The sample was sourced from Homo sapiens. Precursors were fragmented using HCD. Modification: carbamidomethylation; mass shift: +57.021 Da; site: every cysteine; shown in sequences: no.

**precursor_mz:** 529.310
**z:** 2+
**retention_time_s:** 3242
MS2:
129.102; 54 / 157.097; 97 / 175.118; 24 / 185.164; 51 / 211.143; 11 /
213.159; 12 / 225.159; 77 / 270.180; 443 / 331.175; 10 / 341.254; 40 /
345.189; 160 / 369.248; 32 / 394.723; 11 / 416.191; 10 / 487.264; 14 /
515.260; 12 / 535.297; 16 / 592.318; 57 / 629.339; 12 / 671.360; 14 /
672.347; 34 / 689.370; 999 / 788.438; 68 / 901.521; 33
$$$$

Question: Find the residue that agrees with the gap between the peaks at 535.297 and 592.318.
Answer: The observed gap, 57.021, agrees with the residue mass of glycine (G), 57.021.

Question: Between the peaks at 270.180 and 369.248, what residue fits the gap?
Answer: The gap amounts to 99.068; the matching residue is valine (V) at residue mass 99.068.

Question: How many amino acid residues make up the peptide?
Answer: The peptide has 11 residues.

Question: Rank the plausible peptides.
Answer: GVLVPGGFGVR
Confidence: almost certain, 99%

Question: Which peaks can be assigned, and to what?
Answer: a2+ 129.102 | b2+ 157.097 | y1+ 175.118 | internal-VL-CO 185.164 | internal-VL 213.159 | b3+ 270.180 | a4+ 341.254 | y7++ 345.189 | b4+ 369.248 | y8++ 394.723 | internal-PGGFG 416.191 | internal-PGGFGV 515.260 | y5+ 535.297 | y6+ 592.318 | y7-NH3+ 672.347 | y7+ 689.370 | y8+ 788.438 | y9+ 901.521

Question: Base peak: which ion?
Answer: m/z 689.370 = y7+; the last 7 residues (PGGFGVR), charge 1+.

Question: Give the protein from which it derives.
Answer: CTP synthase 1 (CTPS1, P17812), residues 366 to 376.

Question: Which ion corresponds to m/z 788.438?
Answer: m/z 788.438: y8+, the last 8 residues (VPGGFGVR), charge 1+.

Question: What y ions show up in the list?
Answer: y1, y5, y6, y7, y8 and y9.